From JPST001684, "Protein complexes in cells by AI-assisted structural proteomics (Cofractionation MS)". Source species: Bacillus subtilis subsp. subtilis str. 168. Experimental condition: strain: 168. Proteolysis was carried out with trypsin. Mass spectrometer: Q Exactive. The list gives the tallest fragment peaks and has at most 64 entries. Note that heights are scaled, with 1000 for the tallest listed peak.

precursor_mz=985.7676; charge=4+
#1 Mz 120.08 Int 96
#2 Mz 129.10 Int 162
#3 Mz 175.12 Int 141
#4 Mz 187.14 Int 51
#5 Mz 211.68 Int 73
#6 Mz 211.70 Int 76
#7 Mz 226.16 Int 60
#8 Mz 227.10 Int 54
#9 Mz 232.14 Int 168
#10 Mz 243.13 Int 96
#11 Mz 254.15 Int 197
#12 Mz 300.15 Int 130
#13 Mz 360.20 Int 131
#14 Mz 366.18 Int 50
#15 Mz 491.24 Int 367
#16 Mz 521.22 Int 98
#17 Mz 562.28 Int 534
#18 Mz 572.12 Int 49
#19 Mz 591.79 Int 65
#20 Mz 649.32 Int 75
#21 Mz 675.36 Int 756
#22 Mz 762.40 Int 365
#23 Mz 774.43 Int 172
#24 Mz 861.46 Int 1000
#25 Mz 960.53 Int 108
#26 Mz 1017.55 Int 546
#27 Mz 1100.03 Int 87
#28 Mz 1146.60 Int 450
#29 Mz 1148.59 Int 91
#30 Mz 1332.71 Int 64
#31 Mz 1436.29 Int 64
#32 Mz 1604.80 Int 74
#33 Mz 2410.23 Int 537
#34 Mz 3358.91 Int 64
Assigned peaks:
* 175.12 = y1+ +R
* 232.14 = y2+ +G
* 360.20 = y3+ +Q
* 491.24 = y4+ +M
* 562.28 = y5+ +A
* 675.36 = y6+ +I
* 774.43 = y7+ +V
* 861.46 = y8+ +S
* 960.53 = y9+ +V
* 1017.55 = y10+ +G
* 1146.60 = y11+ +E
* 649.32 = b5+
* 762.40 = b6+ +I
* 2410.23 = b22+
* 227.10 = PE internal
* 243.13 = LE internal
* 300.15 = LEG internal
* 521.22 = YEDI internal
* 120.08 = imm. F
Candidate peptides:
1. LKYEDIPEFPVSTVEGHAGQLVLGTLEGVSVIAMQGR (fairly confident, 90%)
Molecular formula: C176H283N45O55S
Monoisotopic mass: 3939.0452 Da
Intensity explained: 83%
Bonds covered: 14 of 36
Residues the ladder does not order: L1-D5, P7-V22, L23-L26